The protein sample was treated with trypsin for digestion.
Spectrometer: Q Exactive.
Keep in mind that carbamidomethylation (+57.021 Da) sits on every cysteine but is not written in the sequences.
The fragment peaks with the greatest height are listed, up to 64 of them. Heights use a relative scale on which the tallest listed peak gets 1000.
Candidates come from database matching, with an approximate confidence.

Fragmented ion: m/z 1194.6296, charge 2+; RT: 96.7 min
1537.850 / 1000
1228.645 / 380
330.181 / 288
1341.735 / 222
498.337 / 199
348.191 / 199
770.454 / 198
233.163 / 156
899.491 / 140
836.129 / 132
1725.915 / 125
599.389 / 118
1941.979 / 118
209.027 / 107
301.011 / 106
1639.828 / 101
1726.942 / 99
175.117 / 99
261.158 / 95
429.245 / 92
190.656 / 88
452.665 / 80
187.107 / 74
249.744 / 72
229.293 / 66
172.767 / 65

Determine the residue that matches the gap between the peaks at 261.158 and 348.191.
Gap 87.033: serine (S), residue mass 87.032.

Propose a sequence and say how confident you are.
FLSVTDSTPVISLEEGNTPLIR
Est. probability: 99%

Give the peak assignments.
1537.850: y14, 1228.645: y11, 330.181: b3-H2O, 1341.735: y12, 498.337: y4, 348.191: b3, 770.454: y7, 233.163: a2, 899.491: y8, 1725.915: y16, 599.389: y5, 1941.979: y18, 175.117: y1, 261.158: b2, 429.245: b4-H2O, 187.107: internal-SV

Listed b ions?
b2 and b3.

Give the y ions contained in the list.
y1, y4, y5, y7, y8, y11, y12, y14, y16 and y18.

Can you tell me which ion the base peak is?
That's y14 at m/z 1537.850, in other words the last 14 residues (PVISLEEGNTPLIR), charge 1+.